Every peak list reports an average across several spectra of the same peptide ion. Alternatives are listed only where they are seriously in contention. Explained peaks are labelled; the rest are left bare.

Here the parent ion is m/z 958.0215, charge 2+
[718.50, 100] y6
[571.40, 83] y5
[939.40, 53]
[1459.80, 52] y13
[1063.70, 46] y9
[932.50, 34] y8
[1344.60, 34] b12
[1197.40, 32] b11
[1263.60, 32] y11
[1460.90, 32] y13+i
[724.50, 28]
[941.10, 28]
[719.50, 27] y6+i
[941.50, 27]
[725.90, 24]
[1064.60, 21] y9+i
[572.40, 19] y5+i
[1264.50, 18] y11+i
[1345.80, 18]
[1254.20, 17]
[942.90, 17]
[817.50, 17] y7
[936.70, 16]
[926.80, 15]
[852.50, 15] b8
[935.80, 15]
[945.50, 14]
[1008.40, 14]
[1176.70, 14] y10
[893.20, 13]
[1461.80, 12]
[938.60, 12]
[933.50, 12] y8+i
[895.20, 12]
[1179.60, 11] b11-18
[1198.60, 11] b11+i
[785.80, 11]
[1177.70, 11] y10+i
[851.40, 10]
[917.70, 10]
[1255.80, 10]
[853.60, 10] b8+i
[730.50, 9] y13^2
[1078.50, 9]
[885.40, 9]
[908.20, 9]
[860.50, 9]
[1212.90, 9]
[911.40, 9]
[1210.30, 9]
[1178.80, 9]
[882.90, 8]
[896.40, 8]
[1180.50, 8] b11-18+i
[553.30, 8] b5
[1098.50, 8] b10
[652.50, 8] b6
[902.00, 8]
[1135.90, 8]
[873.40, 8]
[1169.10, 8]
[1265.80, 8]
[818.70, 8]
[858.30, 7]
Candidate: VLDQPVSLMDVFPTVVR [high, 99%]
PTMs: none
Explained intensity: 56%
Backbone bonds with an ion: 9 of 16
Residues the ladder does not order: V1-Q4, P13-R17

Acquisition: The origin of the sample is Rattus norvegicus. The fragmentation method was CID. The fragment scans are low resolution (about ±0.5 m/z).